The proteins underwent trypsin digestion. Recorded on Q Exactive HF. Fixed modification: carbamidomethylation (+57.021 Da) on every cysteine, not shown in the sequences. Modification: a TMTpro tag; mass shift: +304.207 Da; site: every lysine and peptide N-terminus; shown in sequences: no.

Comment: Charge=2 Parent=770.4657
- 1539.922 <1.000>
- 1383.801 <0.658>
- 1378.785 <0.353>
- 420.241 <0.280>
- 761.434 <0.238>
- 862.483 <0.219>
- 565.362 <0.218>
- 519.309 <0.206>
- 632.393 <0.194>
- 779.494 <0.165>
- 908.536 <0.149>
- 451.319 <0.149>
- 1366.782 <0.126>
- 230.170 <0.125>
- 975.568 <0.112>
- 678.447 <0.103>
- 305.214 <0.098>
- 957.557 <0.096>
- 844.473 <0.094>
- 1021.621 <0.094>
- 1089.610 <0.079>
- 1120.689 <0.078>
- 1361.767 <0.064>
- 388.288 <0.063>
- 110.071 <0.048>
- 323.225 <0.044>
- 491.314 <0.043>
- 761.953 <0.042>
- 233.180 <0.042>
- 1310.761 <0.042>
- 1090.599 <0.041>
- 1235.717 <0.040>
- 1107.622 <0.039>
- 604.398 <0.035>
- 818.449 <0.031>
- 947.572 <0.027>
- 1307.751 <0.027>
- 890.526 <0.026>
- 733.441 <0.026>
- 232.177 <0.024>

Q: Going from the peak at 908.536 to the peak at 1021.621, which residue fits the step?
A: Measured gap 113.085 versus residue mass 113.084: a match to leucine or isoleucine (L/I).

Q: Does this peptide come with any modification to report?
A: No, nothing to report.

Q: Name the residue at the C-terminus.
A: Lysine, i.e. K.

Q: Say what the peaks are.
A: y1 (451.319), y2 (565.362), y3 (678.447), y4 (779.494), y5 (908.536), y6 (1021.621), y7 (1120.689), b1 (420.241), b2 (519.309), b3 (632.393), b4 (761.434), b5 (862.483), b6 (975.568), b7 (1089.610), y5-18 (890.526), b5-18 (844.473), b6-18 (957.557), a2 (491.314), a3 (604.398), a4 (733.441), a6 (947.572), precursor-17^2 (761.953), precursor (1539.922), tag ion (305.214)

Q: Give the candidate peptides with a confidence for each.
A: DVIETINK
Est. probability: 0.99
Next best: none